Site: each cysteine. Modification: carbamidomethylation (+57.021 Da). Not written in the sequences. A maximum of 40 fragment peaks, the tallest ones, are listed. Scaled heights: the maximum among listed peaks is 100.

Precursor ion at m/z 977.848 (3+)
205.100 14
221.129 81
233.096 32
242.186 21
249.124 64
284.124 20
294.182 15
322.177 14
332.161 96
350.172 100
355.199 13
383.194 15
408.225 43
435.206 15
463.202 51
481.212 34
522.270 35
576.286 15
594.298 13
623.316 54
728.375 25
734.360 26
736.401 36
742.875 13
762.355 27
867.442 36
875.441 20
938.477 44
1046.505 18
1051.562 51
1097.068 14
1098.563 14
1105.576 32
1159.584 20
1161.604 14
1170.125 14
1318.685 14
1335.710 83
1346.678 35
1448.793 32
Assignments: 350.17 = b3+, 332.16 = b3-H2O+, 1335.71 = y13+, 221.13 = a2+, 249.12 = b2+, 623.32 = y6+, 1051.56 = y10+, 463.20 = b4-H2O+, 938.48 = y9+, 408.23 = y4+, 736.40 = y7+, 867.44 = y8+, 1346.68 = b13+, 522.27 = y5+, 481.21 = b4+, 233.10 = int TM, 1105.58 = y22++, 1448.79 = y14+, 242.19 = int IK, 875.44 = b17-H2O++, 284.12 = int PDA, 294.18 = y2+, 383.19 = int PDAV, 576.29 = b5-H2O+, 1318.69 = y13-NH3+, 1097.07 = y22-NH3++, 1098.56 = b21++, 322.18 = a3+, 205.10 = int TM-CO, 594.30 = b5+
Ranking:
  TFTMIKPDAVANGHIGNILAMITNGGFK | confident, 99%
Modified residues: none
Elemental formula: C131H211N35O37S2
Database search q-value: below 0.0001
Precursor neutral mass: 2930.522 Da
Order taken from the database: T1-F2, P7-G13, G16-I18, F27-K28

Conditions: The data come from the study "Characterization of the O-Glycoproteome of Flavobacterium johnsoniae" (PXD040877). Taxon: Flavobacterium johnsoniae UW101. Sample conditions: strain: UW101; extract: SDS-PAGE gel bands, trypsin digest. Proteins were digested with trypsin. Instrument used: Orbitrap Fusion Lumos.